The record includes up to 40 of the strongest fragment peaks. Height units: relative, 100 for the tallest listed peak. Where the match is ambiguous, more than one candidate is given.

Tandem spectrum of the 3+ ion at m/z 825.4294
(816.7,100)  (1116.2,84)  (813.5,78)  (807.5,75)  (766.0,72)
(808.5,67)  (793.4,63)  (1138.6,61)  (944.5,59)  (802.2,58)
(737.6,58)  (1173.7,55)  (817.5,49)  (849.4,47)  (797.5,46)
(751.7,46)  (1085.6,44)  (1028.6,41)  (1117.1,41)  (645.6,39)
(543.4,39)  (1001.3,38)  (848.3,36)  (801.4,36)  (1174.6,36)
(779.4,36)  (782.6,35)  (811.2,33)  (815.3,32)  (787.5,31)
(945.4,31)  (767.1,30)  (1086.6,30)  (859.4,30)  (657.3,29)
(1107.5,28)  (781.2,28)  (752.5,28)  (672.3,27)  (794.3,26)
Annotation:
  787.5 y8
  1028.6 y11 +PSG
  1085.6 y12 +G
  645.6 y14²⁺ +GF
  737.6 y16²⁺ +PS
  766.0 y17²⁺ +G
  1173.7 y28²⁺
  944.5 b12
  1116.2 b27²⁺
  657.3 y23-H2O³⁺
  672.3 b9-NH3
  1107.5 b27-H2O²⁺ or b27-NH3²⁺
  945.4 b12 13C
  1086.6 y12 13C
Hits:
- KASGSGGGSAALGPSGFGPSGGSGTKLPK (90%)
PTMs: none; Precursor mass error: +4.1 ppm; Intensity explained: 34%; Backbone bonds with an ion: 8 of 28; From protein: Bromodomain-containing protein 2 (BRD2, P25440); Neutral mass: 2473.266 Da

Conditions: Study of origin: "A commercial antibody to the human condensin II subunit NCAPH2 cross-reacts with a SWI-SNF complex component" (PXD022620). The origin of the sample is Homo sapiens. The study tests whether a commercial polyclonal anti-NCAPH2 antibody (B276) used to probe the condensin II interactome also pulls down SWI/SNF chromatin remodelling complex components. Immunoprecipitations from human HEK-293T nuclear lysates (crosslinked or not) with B276 were analysed by LC-MS/MS and scored against controls for enrichment. Sample conditions: extract: on-bead tryptic digest of immunoprecipitate; method: Orbitrap Fusion Lumos, 50 cm C18 column. For digestion, trypsin was used. Acquired with CID fragmentation. Fragment masses are of low resolution, good to about 0.5 m/z.